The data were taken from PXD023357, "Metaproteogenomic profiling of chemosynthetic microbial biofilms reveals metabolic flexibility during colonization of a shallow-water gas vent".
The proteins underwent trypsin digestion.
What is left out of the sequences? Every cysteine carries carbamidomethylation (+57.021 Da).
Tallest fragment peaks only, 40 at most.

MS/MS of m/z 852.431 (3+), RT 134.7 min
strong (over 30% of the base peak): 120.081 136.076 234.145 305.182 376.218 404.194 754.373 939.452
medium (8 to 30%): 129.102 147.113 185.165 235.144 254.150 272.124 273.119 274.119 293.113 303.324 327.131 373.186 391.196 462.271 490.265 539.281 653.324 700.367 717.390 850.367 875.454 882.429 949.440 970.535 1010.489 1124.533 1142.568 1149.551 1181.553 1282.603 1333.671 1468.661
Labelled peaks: 939.452 (y9), 754.373 (y7), 136.076 (Imm-Y), 376.218 (y4), 120.081 (Imm-F), 234.145 (y2), 305.182 (y3), 1181.553 (y12), 653.324 (y6), 539.281 (y5), 1010.489 (y10), 274.119 (b3-H2O), 882.429 (y8), 129.102 (y1-H2O), 147.113 (y1), 717.390 (b7), 875.454 (b9), 1124.533 (y11), 1468.661 (y15), 373.186 (b4-H2O), 1282.603 (y13), 462.271 (a5), 273.119 (internal-TGN), 490.265 (b5), 700.367 (b7-NH3), 970.535 (b10-H2O), 391.196 (b4)
Candidate: FGSVVNIASIVGETGNAGQTNYAASK [99%]
Formula: C110H175N31O39; Bond coverage: 18 of 25; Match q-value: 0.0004; Order not fixed by the main ion series: F1-V4, N6-I7, A8-S9, I10-V11, G12-E13